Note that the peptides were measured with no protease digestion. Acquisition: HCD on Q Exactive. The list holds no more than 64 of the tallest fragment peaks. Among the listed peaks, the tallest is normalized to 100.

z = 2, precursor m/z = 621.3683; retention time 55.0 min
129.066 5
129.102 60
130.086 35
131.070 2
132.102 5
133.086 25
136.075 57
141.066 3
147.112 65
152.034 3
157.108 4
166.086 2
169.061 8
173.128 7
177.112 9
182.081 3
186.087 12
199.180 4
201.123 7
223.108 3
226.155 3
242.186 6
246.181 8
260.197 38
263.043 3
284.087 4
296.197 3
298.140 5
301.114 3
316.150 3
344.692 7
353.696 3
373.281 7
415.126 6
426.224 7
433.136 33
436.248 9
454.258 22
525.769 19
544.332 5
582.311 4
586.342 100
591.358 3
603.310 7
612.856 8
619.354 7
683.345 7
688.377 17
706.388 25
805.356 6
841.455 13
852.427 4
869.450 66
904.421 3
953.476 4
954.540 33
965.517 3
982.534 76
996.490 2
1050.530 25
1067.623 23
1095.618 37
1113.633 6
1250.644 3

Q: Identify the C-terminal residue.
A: Residue: lysine (K).

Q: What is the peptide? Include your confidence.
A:
1. RLYSVSYLLK | 99%

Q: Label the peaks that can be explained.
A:
y1-18: 129.102
y1-17: 130.086
imm(Y): 136.075
y1: 147.112
y2-18: 242.186
y2: 260.197
b6-18^2: 344.692
b6^2: 353.696
y3: 373.281
b7-18^2: 426.224
a5: 591.358
prec-17^2: 612.856
b5: 619.354
b6-18: 688.377
b6: 706.388
a7: 841.455
b7-17: 852.427
b7: 869.450
a8: 954.540
b8-17: 965.517
b8: 982.534
a9: 1067.623
b9: 1095.618

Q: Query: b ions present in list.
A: b5, b6, b7, b8 and b9.

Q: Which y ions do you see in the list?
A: y1, y2 and y3.